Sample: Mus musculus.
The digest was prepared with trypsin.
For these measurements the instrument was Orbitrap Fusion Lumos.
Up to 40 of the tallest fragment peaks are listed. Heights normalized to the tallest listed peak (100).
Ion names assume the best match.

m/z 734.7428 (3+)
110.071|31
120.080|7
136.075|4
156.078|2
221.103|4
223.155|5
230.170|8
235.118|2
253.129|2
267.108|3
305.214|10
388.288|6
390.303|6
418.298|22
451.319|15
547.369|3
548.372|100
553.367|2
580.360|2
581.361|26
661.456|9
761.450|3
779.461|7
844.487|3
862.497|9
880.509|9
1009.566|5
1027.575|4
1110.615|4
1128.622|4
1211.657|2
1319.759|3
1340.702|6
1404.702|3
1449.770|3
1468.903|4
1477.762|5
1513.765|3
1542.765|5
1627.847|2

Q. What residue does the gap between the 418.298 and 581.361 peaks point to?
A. Observed difference: 163.063. Matching residue: tyrosine (Y). Residue mass: 163.063.

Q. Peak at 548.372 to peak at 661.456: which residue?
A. The gap is 113.084, which matches leucine or isoleucine (L/I), residue mass 113.084.

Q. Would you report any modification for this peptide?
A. Yes, report a TMTpro tag on the N-terminus, oxidation on M8 and a TMTpro tag on K13.

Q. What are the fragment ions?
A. 110.071 is immonium H, 120.080 is immonium F, 136.075 is immonium Y, 267.108 is internal EH, 305.214 is tag ion, 390.303 is a1, 418.298 is b1, 451.319 is y1, 548.372 is y2, 553.367 is a2, 581.361 is b2, 661.456 is y3, 761.450 is b4-H2O, 779.461 is b4, 862.497 is b5-H2O, 880.509 is b5, 1009.566 is b6-H2O, 1027.575 is b6, 1110.615 is b7-H2O, 1128.622 is b7, 1211.657 is b8-CH4SO, 1340.702 is b9-CH4SO, 1404.702 is b9, 1477.762 is b10-CH4SO

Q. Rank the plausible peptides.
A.
  (+304.21)-IYPTTFTM(+15.99)EHIPK(+304.21)	99%

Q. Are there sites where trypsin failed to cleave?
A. None present.

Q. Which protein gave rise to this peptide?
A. SUN domain-containing protein 1 (Sun1, Q9D666), residues 815 to 827.